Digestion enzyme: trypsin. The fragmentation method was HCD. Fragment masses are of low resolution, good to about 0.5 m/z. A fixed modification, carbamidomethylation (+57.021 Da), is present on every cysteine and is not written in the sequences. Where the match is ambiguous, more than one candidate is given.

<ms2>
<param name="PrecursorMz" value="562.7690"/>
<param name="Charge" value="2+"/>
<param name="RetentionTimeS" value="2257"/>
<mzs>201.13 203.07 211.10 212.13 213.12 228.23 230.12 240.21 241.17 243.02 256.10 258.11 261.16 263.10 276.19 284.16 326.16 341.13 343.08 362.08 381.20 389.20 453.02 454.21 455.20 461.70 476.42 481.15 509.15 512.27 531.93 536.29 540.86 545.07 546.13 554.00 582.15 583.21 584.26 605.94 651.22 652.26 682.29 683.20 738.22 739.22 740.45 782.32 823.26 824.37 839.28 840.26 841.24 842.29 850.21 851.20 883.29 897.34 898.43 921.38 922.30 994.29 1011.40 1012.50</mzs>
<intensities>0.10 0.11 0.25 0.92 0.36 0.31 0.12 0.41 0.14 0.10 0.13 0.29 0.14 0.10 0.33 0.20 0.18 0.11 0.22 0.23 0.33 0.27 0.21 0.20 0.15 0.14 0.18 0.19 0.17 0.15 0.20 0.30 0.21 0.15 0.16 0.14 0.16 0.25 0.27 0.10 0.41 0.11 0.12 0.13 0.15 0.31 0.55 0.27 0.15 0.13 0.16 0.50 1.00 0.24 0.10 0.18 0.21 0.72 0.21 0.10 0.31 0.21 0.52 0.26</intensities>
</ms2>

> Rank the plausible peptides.
LNDMDFIEK (prob. 0.99)

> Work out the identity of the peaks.
276.19: y2
389.20: y3
536.29: y4
651.22: y5
782.32: y6
897.34: y7
1011.40: y8
228.23: b2
343.08: b3
258.11: y2-H2O
211.10: b2-NH3
326.16: b3-NH3 or y5 2+
554.00: p-H2O 2+
652.26: y5 13C
898.43: y7 13C
1012.50: y8 13C

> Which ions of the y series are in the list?
y2, y3, y4, y5, y6, y7 and y8.

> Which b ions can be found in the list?
b2 and b3.

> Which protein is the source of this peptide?
S-adenosylmethionine decarboxylase proenzyme (speH, O34426), residues 20 to 28.

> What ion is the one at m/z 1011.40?
Peak m/z 1011.40 -> y8: the last 8 residues (NDMDFIEK), charge 1+.